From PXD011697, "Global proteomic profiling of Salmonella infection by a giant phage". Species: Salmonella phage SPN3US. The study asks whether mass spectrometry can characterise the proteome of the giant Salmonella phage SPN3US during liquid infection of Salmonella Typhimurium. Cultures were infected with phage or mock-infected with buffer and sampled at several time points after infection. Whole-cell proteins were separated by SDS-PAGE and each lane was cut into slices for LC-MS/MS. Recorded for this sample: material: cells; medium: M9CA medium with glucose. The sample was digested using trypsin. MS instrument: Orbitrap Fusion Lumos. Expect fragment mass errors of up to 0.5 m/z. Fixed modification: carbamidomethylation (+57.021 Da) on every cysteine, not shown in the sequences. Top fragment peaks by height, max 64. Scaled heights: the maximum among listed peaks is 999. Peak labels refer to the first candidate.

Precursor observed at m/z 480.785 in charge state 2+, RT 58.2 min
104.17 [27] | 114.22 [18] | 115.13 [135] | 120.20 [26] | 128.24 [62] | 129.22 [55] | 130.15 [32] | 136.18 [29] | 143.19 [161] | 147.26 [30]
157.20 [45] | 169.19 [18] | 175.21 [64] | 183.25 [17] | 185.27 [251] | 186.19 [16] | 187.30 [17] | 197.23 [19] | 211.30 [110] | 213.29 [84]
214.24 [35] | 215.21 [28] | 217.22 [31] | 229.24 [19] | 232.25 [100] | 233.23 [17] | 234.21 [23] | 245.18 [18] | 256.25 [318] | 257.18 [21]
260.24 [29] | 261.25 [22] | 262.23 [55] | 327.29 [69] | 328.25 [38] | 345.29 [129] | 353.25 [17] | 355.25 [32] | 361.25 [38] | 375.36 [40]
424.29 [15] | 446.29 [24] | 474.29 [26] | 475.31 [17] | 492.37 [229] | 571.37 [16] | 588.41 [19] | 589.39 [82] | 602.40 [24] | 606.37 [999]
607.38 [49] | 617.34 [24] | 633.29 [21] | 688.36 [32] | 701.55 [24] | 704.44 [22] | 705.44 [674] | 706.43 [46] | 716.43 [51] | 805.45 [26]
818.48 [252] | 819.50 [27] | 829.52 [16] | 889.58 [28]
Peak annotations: 115.13 -> a2, 120.20 -> imm(F), 143.19 -> b2, 157.20 -> y1-H2O, 175.21 -> y1, 232.25 -> y2, 256.25 -> b3, 345.29 -> y3, 355.25 -> b4, 492.37 -> y4, 589.39 -> y5-NH3, 606.37 -> y5, 607.38 -> y5 13C, 688.36 -> y6-NH3, 701.55 -> a7, 705.44 -> y6, 706.43 -> y6 13C, 818.48 -> y7, 819.50 -> y7 13C, 889.58 -> y8
Likeliest peptide: AALVNFIGR - 99%
Mods: none
Formula: C44H73N13O11
Monoisotopic mass: 959.5553 Da
Explained intensity: 69%
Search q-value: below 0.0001
Source protein: Putative tail sheath protein (SPN3US_0256, G5DEZ9)
Protein's organism: Salmonella phage